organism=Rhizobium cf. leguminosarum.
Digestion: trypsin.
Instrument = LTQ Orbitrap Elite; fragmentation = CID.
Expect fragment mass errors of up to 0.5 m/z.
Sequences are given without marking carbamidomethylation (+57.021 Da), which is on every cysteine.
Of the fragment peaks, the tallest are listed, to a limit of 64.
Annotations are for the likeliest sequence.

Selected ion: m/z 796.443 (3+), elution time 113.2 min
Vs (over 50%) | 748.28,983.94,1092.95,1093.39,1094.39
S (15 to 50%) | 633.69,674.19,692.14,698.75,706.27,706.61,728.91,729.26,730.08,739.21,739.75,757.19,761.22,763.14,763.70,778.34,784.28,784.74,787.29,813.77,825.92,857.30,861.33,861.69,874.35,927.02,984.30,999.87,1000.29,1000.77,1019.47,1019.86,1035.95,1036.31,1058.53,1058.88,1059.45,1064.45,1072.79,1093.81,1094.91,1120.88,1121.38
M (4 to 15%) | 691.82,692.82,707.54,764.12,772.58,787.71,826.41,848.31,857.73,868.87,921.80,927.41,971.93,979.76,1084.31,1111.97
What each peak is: y6 = 674.19; y7 = 761.22; y8 = 874.35; b17(2+) = 857.73; b19(2+) = 979.76; b20(2+) = 1036.31; b22(2+) or y22-H2O(2+) = 1121.38
Top candidate: KAMLEDIAILTGGTVISEDLGIK
Match probability: 0.90
Mods: none
Chemical formula: C105H183N25O35S
Monoisotopic mass: 2386.3029 Da
Explained intensity: 11%
Backbone bonds with an ion: 5 of 22
Observed mass: 2386.307 Da
Order taken from the database: K1-V15, E18-D19, G21-K23